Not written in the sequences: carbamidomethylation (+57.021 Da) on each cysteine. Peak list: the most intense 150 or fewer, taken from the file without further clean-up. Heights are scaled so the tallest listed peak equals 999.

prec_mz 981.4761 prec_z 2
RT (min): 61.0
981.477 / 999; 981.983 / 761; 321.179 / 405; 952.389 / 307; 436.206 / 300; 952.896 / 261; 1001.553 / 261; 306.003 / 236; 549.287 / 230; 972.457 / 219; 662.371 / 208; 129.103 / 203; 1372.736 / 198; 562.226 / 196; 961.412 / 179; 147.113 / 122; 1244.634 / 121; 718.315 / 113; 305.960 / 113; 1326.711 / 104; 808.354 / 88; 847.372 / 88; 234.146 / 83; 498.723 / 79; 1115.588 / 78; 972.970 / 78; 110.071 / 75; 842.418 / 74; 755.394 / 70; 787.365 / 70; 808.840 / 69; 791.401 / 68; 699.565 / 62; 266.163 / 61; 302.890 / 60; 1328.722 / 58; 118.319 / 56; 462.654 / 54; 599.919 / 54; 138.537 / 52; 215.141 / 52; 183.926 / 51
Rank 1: DYSSHKENPLELLDSSK (99%)
Elemental formula: C84H132N22O32
Theoretical neutral mass: 1960.9378 Da
Intensity explained: 70%
Cleavages seen: 13 of 16
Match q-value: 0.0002
Marked peaks:
m/z 110.071: H immonium
m/z 129.103: y1-H2O
m/z 147.113: y1
m/z 234.146: y2
m/z 266.163: internal HK
m/z 321.179: y3
m/z 436.206: y4
m/z 549.287: y5
m/z 662.371: y6
m/z 718.315: b6
m/z 755.394: y13++
m/z 791.401: y7
m/z 842.418: y15++
m/z 847.372: b7
m/z 961.412: b8
m/z 972.457: precursor-H2O++
m/z 981.477: precursor++
m/z 981.983: precursor++ isotope
m/z 1001.553: y9
m/z 1115.588: y10
m/z 1244.634: y11
m/z 1372.736: y12

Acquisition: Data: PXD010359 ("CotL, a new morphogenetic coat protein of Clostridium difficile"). The sample under study is from Clostridioides difficile 630. Sample conditions: strain: 630; material: spores; extract: total spore proteins, urea 8 M. enzyme=trypsin. Acquisition details: instrument Q Exactive HF, fragmentation HCD.